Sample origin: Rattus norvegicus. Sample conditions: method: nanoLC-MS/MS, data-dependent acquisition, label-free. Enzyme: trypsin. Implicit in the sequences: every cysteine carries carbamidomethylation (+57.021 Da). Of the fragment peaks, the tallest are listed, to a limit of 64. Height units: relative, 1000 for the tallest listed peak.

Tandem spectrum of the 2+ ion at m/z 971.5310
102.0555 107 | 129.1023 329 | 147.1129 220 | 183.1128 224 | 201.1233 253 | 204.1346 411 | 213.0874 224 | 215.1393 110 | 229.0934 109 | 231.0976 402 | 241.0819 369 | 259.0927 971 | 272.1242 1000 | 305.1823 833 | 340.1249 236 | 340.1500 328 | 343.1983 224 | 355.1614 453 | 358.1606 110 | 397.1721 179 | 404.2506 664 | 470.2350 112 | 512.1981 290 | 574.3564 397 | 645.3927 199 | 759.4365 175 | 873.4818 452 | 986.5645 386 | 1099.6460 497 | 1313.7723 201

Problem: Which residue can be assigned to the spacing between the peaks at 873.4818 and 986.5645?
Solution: The gap is 113.0827, which matches leucine or isoleucine (L/I), residue mass 113.0841.

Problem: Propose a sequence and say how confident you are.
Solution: EEVGDVTILINNAGIVTGK, 0.99

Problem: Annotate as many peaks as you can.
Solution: 272.1242 = int. VGD | 259.0927 = b2 | 305.1823 = y3 | 404.2506 = y4 | 1099.6460 = y11 | 873.4818 = y9 | 204.1346 = y2 | 231.0976 = a2 | 574.3564 = y6 | 986.5645 = y10 | 241.0819 = b2-H2O | 129.1023 = y1-H2O | 340.1500 = b3-H2O | 512.1981 = b5-H2O | 201.1233 = int. VT | 183.1128 = int. VT-H2O | 147.1129 = y1 | 1313.7723 = y13 | 645.3927 = y7 | 397.1721 = b4-H2O | 759.4365 = y8 | 215.1393 = int. TI | 358.1606 = b3 | 229.0934 = int. NN | 102.0555 = a1

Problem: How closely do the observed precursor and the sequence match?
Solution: Using the theoretical m/z of 971.5282, one obtains an error of +2.9 ppm.